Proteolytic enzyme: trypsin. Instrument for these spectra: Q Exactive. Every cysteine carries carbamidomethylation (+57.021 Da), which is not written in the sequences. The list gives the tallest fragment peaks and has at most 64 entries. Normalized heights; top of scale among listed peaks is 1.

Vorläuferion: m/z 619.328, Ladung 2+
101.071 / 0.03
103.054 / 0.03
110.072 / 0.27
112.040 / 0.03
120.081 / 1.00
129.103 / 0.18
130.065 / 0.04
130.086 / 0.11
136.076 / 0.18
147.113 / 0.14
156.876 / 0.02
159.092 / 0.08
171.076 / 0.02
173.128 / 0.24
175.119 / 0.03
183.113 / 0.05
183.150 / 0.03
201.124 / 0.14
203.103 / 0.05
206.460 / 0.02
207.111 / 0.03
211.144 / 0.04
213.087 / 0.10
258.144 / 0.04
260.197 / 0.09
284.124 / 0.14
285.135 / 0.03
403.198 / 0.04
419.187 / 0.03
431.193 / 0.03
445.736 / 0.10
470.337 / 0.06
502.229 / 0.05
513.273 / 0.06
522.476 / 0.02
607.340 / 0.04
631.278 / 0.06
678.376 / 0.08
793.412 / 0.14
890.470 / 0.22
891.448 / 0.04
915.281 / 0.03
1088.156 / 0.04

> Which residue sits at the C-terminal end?
K (lysine).

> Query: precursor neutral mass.
1236.641 Da, found by subtracting 1.00728 from the m/z and multiplying the difference by 2.

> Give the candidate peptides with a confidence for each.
{"ISFPDAFAEIK": "99%"}

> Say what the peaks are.
immonium F (120.081) | y1-H2O (129.103) | y1-NH3 (130.086) | y1 (147.113) | a2 (173.128) | b2-H2O (183.113) | b2 (201.124) | internal-PD (213.087) | y2 (260.197) | internal-PDA (284.124) | internal-FPDA (431.193) | y8++ (445.736) | internal-PDAFA (502.229) | y5 (607.340) | y6 (678.376) | y7 (793.412) | y8 (890.470)

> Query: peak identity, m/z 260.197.
The ion at m/z 260.197 is y2, corresponding to the last 2 residues (IK), charge 1+.

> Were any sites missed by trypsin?
No missed cleavages.

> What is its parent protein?
SsrA-binding protein (smpB, S5ZVK6, Treponema pedis), residues 44 to 54.